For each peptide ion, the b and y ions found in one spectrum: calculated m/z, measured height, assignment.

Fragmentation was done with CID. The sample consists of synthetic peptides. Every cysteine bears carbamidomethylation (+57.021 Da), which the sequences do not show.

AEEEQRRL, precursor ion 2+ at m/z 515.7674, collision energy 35
- 201.087[40] [b2]
- 286.685[110] [y4++]
- 288.203[20] [y2]
- 351.206[70] [y5++]
- 415.728[220] [y6++]
- 450.220[70] [b7++]
- 459.172[1000] [b4]
- 480.249[110] [y7++]
- 743.332[20] [b6]
- 830.448[20] [y6]

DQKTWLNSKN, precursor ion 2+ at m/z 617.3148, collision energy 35
- 244.093[120] [b2]
- 261.156[30] [y2]
- 288.161[10] [y5++]
- 330.161[40] [b5++]
- 348.188[60] [y3]
- 372.188[70] [b3]
- 381.201[10] [y6++]
- 443.725[30] [b7++]
- 462.231[140] [y4]
- 473.235[90] [b4]
- 487.241[60] [b8++]
- 495.772[190] [y8++]
- 551.288[1000] [b9++]
- 559.801[870] [y9++]
- 575.315[140] [y5]
- 659.315[60] [b5]
- 761.394[200] [y6]
- 772.399[150] [b6]
- 862.442[340] [y7]
- 886.442[60] [b7]
- 973.474[100] [b8]
- 990.537[150] [y8]
- 1101.569[50] [b9]

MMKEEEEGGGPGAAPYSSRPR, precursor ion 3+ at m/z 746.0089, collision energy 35
- 258.156[11] [y4++]
- 260.617[11] [b4++]
- 263.088[21] [b2]
- 272.172[21] [y2]
- 391.183[21] [b3]
- 431.730[105] [y7++]
- 467.249[53] [y8++]
- 502.767[53] [y9++]
- 520.226[126] [b4]
- 579.804[63] [y11++]
- 602.337[11] [y5]
- 608.315[63] [y12++]
- 636.826[95] [y13++]
- 649.268[53] [b5]
- 665.337[463] [y14++]
- 729.858[274] [y15++]
- 778.311[53] [b6]
- 794.379[347] [y16++]
- 858.900[663] [y17++]
- 861.361[11] [b17++]
- 862.453[63] [y7]
- 907.354[53] [b7]
- 923.422[1000] [y18++]
- 933.490[11] [y8]
- 964.375[11] [b8]
- 982.927[11] [b19++]
- 987.469[579] [y19++]
- 1021.396[11] [b9]
- 1052.990[158] [y20++]
- 1078.418[21] [b10]
- 1303.529[11] [b13]
- 1374.566[21] [b14]

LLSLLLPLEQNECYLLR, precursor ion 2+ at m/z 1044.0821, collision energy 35
- 314.207[10] [b3]
- 427.292[30] [b4]
- 540.376[90] [b5]
- 653.460[100] [b6]
- 669.330[20] [y10++]
- 717.856[30] [y11++]
- 724.381[20] [y5]
- 750.512[20] [b7]
- 774.398[70] [y12++]
- 853.424[30] [y6]
- 863.596[20] [b8]
- 887.482[10] [y14++]
- 930.998[60] [y15++]
- 967.467[50] [y7]
- 987.540[60] [y16++]
- 992.639[30] [b9]
- 1095.525[60] [y8]
- 1224.568[80] [y9]
- 1337.652[20] [y10]
- 1363.783[20] [b12]
- 1434.705[1000] [y11]
- 1547.789[140] [y12]
- 1660.873[20] [y13]
- 1686.877[10] [b14]
- 1913.045[20] [b16]

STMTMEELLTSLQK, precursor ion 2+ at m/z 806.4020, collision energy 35
- 275.171[60] [y2]
- 388.255[150] [y3]
- 421.175[40] [b4]
- 475.287[990] [y4]
- 552.216[40] [b5]
- 576.335[1000] [y5]
- 646.842[20] [y11++]
- 681.258[50] [b6]
- 689.419[480] [y6]
- 712.362[120] [y12++]
- 762.886[40] [y13++]
- 923.385[190] [b8]
- 931.546[290] [y8]
- 1036.469[370] [b9]
- 1060.589[420] [y9]
- 1137.517[530] [b10]
- 1191.629[170] [y10]
- 1224.549[60] [b11]
- 1292.677[130] [y11]
- 1337.633[40] [b12]
- 1423.717[30] [y12]
- 1465.691[140] [b13]

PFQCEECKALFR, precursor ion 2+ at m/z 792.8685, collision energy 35
- 245.128[60] [b2]
- 322.187[120] [y2]
- 373.187[190] [b3]
- 397.721[20] [y6++]
- 435.271[200] [y3]
- 506.309[340] [y4]
- 533.218[60] [b4]
- 606.779[80] [y9++]
- 632.278[10] [b10++]
- 634.404[140] [y5]
- 662.260[1000] [b5]
- 670.808[260] [y10++]
- 705.813[10] [b11++]
- 744.342[590] [y11++]
- 923.477[310] [y7]
- 951.333[60] [b7]
- 1052.519[250] [y8]
- 1079.428[120] [b8]
- 1150.466[110] [b9]
- 1212.550[460] [y9]
- 1263.550[110] [b10]
- 1340.609[110] [y10]
- 1410.618[110] [b11]

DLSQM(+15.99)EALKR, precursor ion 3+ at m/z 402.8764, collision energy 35
- 229.118[160] [b2]
- 316.150[20] [b3]
- 382.210[40] [y6++]
- 446.239[90] [y7++]
- 489.755[1000] [y8++]

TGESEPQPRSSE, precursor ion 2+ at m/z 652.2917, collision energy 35
- 288.119[60] [b3]
- 322.124[10] [y3]
- 375.151[30] [b4]
- 400.698[40] [y7++]
- 465.220[30] [y8++]
- 478.226[30] [y4]
- 504.194[220] [b5]
- 535.249[20] [b10++]
- 573.257[20] [y10++]
- 575.278[460] [y5]
- 578.765[110] [b11++]
- 601.246[20] [b6]
- 703.337[30] [y6]
- 729.305[190] [b7]
- 800.390[1000] [y7]
- 929.432[80] [y8]
- 982.459[20] [b9]
- 1016.464[120] [y9]
- 1069.491[20] [b10]
- 1156.523[10] [b11]

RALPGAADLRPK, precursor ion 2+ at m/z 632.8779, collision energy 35
- 341.230[10] [b3]
- 385.730[160] [y7++]
- 400.267[20] [y3]
- 495.304[30] [b5]
- 511.299[180] [b10++]
- 513.351[740] [y4]
- 559.825[40] [b11++]
- 566.341[10] [b6]
- 752.405[1000] [b8]
- 865.489[30] [b9]
- 924.526[20] [y9]
- 1108.647[20] [y11]

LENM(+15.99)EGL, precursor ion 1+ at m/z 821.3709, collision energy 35
- 357.177[110] [b3]
- 465.201[200] [y4]
- 504.212[500] [b4]
- 579.244[910] [y5]
- 633.255[1000] [b5]
- 690.276[430] [b6]
- 708.287[160] [y6]

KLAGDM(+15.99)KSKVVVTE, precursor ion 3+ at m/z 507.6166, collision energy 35
- 148.060[70] [y1]
- 242.186[30] [b2]
- 249.108[320] [y2]
- 313.223[20] [b3]
- 316.657[10] [b6++]
- 337.708[10] [y6++]
- 348.177[30] [y3]
- 381.224[30] [y7++]
- 424.221[90] [b8++]
- 445.271[60] [y8++]
- 447.245[90] [y4]
- 485.272[510] [b5]
- 488.268[60] [b9++]
- 518.789[440] [y9++]
- 537.802[30] [b10++]
- 546.313[20] [y5]
- 587.337[170] [b11++]
- 604.813[160] [y11++]
- 632.307[90] [b6]
- 636.871[1000] [b12++]
- 640.332[410] [y12++]
- 674.408[60] [y6]
- 687.395[510] [b13++]
- 696.874[770] [y13++]
- 760.402[20] [b7]
- 761.440[80] [y7]
- 889.535[20] [y8]

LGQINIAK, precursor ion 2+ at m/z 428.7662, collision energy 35
- 147.113[200] [y1]
- 171.113[690] [b2]
- 218.150[290] [y2]
- 299.171[400] [b3]
- 331.234[110] [y3]
- 343.713[1000] [y6++]
- 372.224[170] [y7++]
- 412.255[220] [b4]
- 445.277[410] [y4]
- 526.298[60] [b5]
- 558.361[960] [y5]
- 639.382[100] [b6]
- 686.420[640] [y6]
- 710.420[220] [b7]
- 743.441[740] [y7]

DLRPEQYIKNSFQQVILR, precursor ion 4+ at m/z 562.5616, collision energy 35
- 175.119[30] [y1]
- 201.147[40] [y3++]
- 229.118[30] [b2]
- 250.681[40] [y4++]
- 288.203[110] [y2]
- 306.161[70] [b5++]
- 314.711[60] [y5++]
- 370.190[250] [b6++]
- 378.740[150] [y6++]
- 385.219[40] [b3]
- 401.287[700] [y3]
- 419.891[20] [b10+++]
- 449.270[60] [y11+++]
- 451.722[180] [b7++]
- 482.272[50] [b4]
- 495.790[30] [y8++]
- 497.925[300] [b12+++]
- 500.355[440] [y4]
- 503.624[80] [y12+++]
- 508.264[170] [b8++]
- 540.611[1000] [b13+++]
- 546.310[160] [y13+++]
- 572.311[30] [b9++]
- 583.297[710] [b14+++]
- 589.325[10] [y14+++]
- 611.315[70] [b5]
- 616.320[580] [b15+++]
- 616.859[340] [y10++]
- 621.676[30] [y15+++]
- 628.414[510] [y5]
- 629.333[220] [b10++]
- 654.014[100] [b16+++]
- 672.849[400] [b11++]
- 673.709[220] [y16+++]
- 691.709[40] [b17+++]
- 711.404[30] [y17+++]
- 739.373[130] [b6]
- 746.383[670] [b12++]
- 754.933[160] [y12++]
- 756.473[220] [y6]
- 810.412[260] [b13++]
- 874.442[420] [b14++]
- 902.437[60] [b7]
- 903.541[20] [y7]
- 923.976[60] [b15++]
- 980.518[10] [b16++]
- 1015.521[90] [b8]

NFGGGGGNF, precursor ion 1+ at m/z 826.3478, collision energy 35
- 262.119[20] [b2]
- 280.129[20] [y2]
- 376.162[10] [b4]
- 394.172[20] [y4]
- 433.183[90] [b5]
- 451.194[100] [y5]
- 490.204[100] [b6]
- 508.215[250] [y6]
- 547.226[130] [b7]
- 565.237[1000] [y7]
- 661.269[850] [b8]
- 712.305[330] [y8]